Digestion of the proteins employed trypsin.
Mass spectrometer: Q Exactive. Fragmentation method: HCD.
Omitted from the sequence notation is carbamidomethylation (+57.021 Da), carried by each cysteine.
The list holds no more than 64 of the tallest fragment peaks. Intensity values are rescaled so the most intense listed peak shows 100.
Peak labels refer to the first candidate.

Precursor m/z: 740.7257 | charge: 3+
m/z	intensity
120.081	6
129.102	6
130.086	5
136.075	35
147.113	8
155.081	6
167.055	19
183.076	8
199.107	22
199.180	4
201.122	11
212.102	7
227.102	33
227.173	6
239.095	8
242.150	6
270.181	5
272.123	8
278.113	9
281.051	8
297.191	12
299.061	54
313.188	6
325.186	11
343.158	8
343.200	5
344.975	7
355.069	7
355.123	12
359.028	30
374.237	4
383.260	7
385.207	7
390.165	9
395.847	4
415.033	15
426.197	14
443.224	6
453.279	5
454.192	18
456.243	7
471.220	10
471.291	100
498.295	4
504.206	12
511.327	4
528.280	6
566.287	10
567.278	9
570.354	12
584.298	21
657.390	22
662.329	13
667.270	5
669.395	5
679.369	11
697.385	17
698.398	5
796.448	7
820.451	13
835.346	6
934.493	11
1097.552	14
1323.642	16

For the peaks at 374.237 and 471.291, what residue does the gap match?
The two peaks differ by 97.054; this matches proline (P), residue mass 97.053.

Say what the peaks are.
y1 +K = 147.113, y4 +GGL = 374.237, y5 +P = 471.291, y6 +V = 570.354, y7 +S = 657.390, y8 +Y = 820.451, y9 +N = 934.493, y10 +Y = 1097.552, y12 +PE = 1323.642, y12 2+ = 662.329, b5 = 471.220, b6 +I = 584.298, b7 +I = 697.385, b8 +V = 796.448, y1-H2O = 129.102, y1-NH3 = 130.086, b2-NH3 = 183.076, b4-NH3 = 355.123, b5-NH3 = 454.192, b6-H2O = 566.287, b6-NH3 = 567.278, b7-H2O = 679.369, a5 = 443.224, int. PG = 155.081, int. TP = 199.107, int. II-CO = 199.180, int. VT = 201.122, int. PGG = 212.102, int. PE = 227.102, int. II = 227.173, int. GVI = 270.181, int. DGV = 272.123, int. YN = 278.113, int. PGGL = 325.186, int. ADGV = 343.158, int. GVII = 383.260, int. DGVI = 385.207, int. PEY = 390.165, int. PEYN = 504.206, int. PEYNY = 667.270, Y immonium = 136.075

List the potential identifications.
* QADGVIIVTPEYNYSVPGGLK (confidence 0.99)

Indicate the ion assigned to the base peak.
mz=471.291; ion=y5; description=the last 5 residues (PGGLK), charge 1+

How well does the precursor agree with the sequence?
m/z (calc) = 740.7231; error = +3.5 ppm.

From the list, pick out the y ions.
y1, y4, y5, y6, y7, y8, y9, y10 and y12.

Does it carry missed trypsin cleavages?
It has none.